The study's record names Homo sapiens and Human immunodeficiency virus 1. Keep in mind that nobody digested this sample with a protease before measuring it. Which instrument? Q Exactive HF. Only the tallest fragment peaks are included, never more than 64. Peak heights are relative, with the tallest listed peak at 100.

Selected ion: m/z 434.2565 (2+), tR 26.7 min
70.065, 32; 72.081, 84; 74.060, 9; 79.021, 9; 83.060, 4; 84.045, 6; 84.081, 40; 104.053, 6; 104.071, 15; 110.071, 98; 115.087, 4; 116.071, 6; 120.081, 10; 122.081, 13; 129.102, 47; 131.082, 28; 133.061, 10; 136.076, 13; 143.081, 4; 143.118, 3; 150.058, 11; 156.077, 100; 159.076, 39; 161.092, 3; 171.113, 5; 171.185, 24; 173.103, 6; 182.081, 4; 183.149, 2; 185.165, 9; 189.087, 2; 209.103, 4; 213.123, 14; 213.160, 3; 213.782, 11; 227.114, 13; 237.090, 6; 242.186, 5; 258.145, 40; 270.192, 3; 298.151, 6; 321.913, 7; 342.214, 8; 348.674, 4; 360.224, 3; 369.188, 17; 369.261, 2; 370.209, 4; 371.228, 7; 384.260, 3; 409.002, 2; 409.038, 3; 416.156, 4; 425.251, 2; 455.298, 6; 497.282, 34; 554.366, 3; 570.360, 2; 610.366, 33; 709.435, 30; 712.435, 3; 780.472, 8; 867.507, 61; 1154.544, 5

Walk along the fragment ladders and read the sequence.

With m/z 434.2565 and charge 2+, the precursor has a neutral mass of 866.498 Da.

Stepping through the y ions from the C-terminus, beginning from water plus a proton (19.018):
y1 156.077: +137.059 = H
y2 227.114: +71.037 = A
y3 298.151: +71.037 = A
y4 369.188: +71.037 = A
y5 497.282: +128.094 = K
y6 610.366: +113.084 = L/I
y7 709.435: +99.069 = V
y8 780.472: +71.037 = A
Last y ion to whole peptide (MH+): 87.03 = S

Beginning at a proton (1.007), read the b ions from the N-terminus:
b2 159.076: +158.069 = a gap consistent with A + S, or G + T
b3 258.145: +99.069 = V
b4 371.228: +113.083 = L/I
b6 570.360: +199.132 = a gap consistent with A + K
b8 712.435: +142.075 = a mass that would fit A + A
(MH+ - H2O) less the final b ion: 137.06 = H

SAVLKAAAH is the matched peptide, and its calculated mass is 866.497 Da. Caveat: nothing in these steps tells L from I.

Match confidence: 99%
Fragment annotation:
ion	m/z
imm(V)	72.081
imm(K-NH3)	84.081
imm(H)	110.071
int(AA-CO)	115.087
a2+	131.082
int(AA)	143.081
int(AV-CO)	143.118
y1+	156.077
b2+	159.076
int(AV)	171.113
int(VL-CO)	185.165
y2-H2O+	209.103
int(VL)	213.160
y2+	227.114
int(LK)	242.186
b3+	258.145
y3+	298.151
int(KAAA)	342.214
y4+	369.188
b4+	371.228
int(LKAA)	384.260
precursor-H2O++	425.251
y5+	497.282
b6+	570.360
y6+	610.366
y7+	709.435
b8+	712.435
y8+	780.472
precursor+	867.507